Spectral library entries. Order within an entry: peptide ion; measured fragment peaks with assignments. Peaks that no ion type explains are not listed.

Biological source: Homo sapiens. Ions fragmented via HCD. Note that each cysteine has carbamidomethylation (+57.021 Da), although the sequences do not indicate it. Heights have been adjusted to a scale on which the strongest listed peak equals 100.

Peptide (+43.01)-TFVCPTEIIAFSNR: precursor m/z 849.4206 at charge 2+
[
1147.610, 100.0 "y10"
1307.635, 60.0 "y11"
274.118, 51.3 "b2-H2O"
292.128, 34.0 "b2"
391.196, 33.5 "b3"
594.302, 21.5 "y5"
1050.544, 9.0 "y9"
707.389, 9.0 "y6"
376.192, 6.8 "y3"
523.262, 6.4 "y4"
]
Confidence in the match: high, 99%

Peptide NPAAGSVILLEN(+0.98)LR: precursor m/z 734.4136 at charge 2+
[
1114.648, 100.0 "y10"
1185.681, 77.7 "y11"
212.103, 56.4 "b2"
871.522, 43.0 "y7"
288.201, 38.2 "y2"
283.139, 35.7 "b3"
266.112, 33.2 "b3-NH3"
758.443, 30.6 "y6"
1256.714, 29.2 "y12"
970.583, 28.7 "y8"
175.119, 12.9 "y1"
1057.621, 12.8 "y9"
354.176, 12.3 "b4"
337.152, 10.7 "b4-NH3"
195.076, 10.6 "b2-NH3"
645.359, 10.3 "y5"
265.130, 9.4 "b3-H2O"
394.166, 8.6 "b5-NH3"
677.394, 8.4 "y13++"
]
Confidence in the match: high, 99%